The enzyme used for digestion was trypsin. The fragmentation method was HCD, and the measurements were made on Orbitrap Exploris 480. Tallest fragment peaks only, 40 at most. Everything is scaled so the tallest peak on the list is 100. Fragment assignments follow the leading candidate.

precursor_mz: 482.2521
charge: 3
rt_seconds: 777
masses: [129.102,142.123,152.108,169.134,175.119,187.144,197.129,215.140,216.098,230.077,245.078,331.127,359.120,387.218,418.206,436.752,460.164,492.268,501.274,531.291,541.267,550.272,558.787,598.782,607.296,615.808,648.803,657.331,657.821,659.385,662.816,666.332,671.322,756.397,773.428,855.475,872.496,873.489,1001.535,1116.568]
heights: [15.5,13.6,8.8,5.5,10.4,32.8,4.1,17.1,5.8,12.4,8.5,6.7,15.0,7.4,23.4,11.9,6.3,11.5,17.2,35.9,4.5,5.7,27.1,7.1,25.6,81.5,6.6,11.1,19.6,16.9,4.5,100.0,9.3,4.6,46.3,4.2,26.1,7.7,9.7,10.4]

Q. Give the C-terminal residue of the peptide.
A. The residue is arginine (R).

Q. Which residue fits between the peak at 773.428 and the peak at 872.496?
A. They sit 99.068 apart, and that matches valine (V) (residue mass 99.068).

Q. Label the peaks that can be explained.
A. y1 (175.119); y3 (418.206); y4 (531.291); y5 (659.385); y6 (773.428); y6 2+ (387.218); y7 (872.496); y7 2+ (436.752); y8 (1001.535); y8 2+ (501.274); y9 (1116.568); y9 2+ (558.787); y10 2+ (615.808); y11 2+ (666.332); b2 (215.140); y6-NH3 (756.397); y7-NH3 (855.475); y8-H2O 2+ (492.268); y9-NH3 2+ (550.272); y10-NH3 2+ (607.296); y11-H2O 2+ (657.331); y11-NH3 2+ (657.821); b2-H2O (197.129); a2 (187.144); TN internal (216.098); ND internal (230.077); DE internal (245.078); TND internal (331.127); NDE internal (359.120)

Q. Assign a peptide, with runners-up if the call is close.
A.
#1 LTNDEVNKLNER: 99%

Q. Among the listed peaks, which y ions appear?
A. y1, y3, y4, y5, y6, y7, y8, y9, y10 and y11.

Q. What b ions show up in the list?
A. b2.